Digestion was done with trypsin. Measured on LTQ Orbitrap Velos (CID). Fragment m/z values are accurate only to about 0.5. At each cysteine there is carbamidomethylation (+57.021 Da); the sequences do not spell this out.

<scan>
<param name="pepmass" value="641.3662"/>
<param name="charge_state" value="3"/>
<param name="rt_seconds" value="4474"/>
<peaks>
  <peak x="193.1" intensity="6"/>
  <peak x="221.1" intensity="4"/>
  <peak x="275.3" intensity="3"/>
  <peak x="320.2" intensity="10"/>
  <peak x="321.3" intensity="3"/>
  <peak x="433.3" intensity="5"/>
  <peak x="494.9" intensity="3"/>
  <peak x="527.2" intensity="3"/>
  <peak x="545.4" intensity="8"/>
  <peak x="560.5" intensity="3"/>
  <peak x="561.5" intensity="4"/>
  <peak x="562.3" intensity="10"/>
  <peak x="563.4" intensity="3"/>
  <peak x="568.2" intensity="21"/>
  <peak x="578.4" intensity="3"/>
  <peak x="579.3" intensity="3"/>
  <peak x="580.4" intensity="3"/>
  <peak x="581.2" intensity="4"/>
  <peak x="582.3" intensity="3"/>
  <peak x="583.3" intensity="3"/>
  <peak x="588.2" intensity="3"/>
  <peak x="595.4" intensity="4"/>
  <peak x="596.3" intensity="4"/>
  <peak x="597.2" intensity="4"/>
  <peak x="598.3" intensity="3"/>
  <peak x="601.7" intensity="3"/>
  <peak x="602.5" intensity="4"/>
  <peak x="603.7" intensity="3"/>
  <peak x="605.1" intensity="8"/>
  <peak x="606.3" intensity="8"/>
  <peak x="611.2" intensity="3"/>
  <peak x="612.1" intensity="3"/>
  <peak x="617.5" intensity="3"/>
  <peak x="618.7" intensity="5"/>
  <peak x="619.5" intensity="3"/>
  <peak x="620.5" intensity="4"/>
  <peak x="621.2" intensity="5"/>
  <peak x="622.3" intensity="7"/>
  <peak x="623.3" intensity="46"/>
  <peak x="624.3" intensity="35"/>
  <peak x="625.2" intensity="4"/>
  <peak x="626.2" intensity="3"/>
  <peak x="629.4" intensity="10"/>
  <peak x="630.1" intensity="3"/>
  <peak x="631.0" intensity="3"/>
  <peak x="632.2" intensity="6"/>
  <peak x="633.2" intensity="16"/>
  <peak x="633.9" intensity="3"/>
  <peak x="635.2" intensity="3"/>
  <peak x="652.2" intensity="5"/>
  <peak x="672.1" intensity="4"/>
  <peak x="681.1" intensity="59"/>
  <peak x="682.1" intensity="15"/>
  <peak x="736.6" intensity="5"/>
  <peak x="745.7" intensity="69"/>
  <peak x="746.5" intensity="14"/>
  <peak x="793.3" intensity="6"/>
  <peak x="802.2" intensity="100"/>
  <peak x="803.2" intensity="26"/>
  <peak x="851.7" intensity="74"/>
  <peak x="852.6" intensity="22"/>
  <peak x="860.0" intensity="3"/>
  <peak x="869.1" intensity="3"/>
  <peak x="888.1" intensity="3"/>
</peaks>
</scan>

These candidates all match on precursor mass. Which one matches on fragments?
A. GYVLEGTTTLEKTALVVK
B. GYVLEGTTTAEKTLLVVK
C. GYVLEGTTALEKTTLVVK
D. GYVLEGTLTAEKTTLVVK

Choice D (GYVLEGTLTAEKTTLVVK). Count the b and y ions that match: 13 for A, 14 for B, 14 for C and 16 for D.

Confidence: 99%
Marked peaks: [(193.1, "a2"), (221.1, "b2"), (320.2, "b3"), (433.3, "b4"), (562.3, "b5"), (563.4, "b5 iso1"), (568.2, "b11++ or y16+++"), (623.3, "b12-H2O++ or b12-NH3++"), (681.1, "y13++"), (745.7, "y14++"), (802.2, "y15++"), (851.7, "y16++")]